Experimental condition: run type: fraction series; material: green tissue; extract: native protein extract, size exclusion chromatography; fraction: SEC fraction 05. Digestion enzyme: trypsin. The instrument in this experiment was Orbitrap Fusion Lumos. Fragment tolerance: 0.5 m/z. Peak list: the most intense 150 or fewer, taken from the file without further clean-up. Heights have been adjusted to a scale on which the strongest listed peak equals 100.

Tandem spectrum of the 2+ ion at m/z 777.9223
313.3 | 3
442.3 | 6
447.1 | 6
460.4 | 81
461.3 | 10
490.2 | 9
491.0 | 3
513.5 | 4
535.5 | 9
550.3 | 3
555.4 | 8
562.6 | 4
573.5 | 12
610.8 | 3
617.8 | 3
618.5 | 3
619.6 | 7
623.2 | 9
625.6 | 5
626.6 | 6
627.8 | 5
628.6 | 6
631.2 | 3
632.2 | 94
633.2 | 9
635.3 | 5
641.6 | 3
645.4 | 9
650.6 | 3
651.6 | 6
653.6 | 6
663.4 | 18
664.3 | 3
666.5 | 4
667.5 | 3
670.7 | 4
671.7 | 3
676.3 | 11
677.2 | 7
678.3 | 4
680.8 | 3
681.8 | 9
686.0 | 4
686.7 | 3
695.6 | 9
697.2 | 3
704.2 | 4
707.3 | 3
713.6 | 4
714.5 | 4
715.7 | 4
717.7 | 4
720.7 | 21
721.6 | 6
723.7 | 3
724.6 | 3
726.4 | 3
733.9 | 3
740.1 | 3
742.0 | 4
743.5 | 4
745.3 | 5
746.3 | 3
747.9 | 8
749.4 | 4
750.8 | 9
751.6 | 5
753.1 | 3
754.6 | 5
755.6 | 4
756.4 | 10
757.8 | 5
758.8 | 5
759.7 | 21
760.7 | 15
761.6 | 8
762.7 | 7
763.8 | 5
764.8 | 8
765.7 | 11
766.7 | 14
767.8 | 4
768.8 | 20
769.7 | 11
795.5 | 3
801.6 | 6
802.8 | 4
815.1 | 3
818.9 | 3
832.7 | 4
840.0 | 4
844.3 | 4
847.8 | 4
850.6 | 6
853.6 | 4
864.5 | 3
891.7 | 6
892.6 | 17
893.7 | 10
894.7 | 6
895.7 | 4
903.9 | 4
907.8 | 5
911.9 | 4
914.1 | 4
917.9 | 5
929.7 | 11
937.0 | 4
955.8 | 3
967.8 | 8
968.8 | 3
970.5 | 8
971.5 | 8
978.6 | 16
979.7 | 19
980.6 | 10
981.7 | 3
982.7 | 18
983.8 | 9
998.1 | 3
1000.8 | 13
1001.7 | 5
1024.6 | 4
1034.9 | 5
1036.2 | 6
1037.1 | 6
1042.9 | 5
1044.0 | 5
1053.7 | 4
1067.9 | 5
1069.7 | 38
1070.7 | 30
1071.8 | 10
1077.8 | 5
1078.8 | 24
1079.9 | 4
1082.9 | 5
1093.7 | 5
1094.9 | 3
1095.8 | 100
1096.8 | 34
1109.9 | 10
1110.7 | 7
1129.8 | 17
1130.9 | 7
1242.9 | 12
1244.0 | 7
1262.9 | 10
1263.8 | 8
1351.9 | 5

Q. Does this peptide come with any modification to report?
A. No, none.

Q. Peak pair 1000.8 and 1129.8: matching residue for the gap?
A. The residue mass of glutamate (E) is 129.0, which matches the gap of 129.0.

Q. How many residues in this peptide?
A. The peptide has 14 residues.

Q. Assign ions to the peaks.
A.
- 313.3: b3
- 460.4: y4
- 461.3: y4 isotope
- 555.4: b5
- 573.5: y5
- 626.6: b6
- 754.6: b7
- 801.6: y7
- 929.7: y8
- 982.7: b9
- 983.8: b9 isotope
- 1000.8: y9
- 1001.7: y9 isotope
- 1077.8: b10-H2O
- 1078.8: b10-NH3
- 1079.9: b10-NH3 isotope
- 1095.8: b10
- 1096.8: b10 isotope
- 1129.8: y10
- 1130.9: y10 isotope
- 1242.9: y11
- 1244.0: y11 isotope
- 1262.9: b12-NH3
- 1263.8: b12-NH3 isotope

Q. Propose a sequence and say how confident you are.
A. VNVIEAQDLIPSEK - high

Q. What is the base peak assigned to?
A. m/z 1095.8 represents b10, namely the first 10 residues (VNVIEAQDLI), charge 1+.

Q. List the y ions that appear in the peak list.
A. y4, y5, y7, y8, y9, y10 and y11.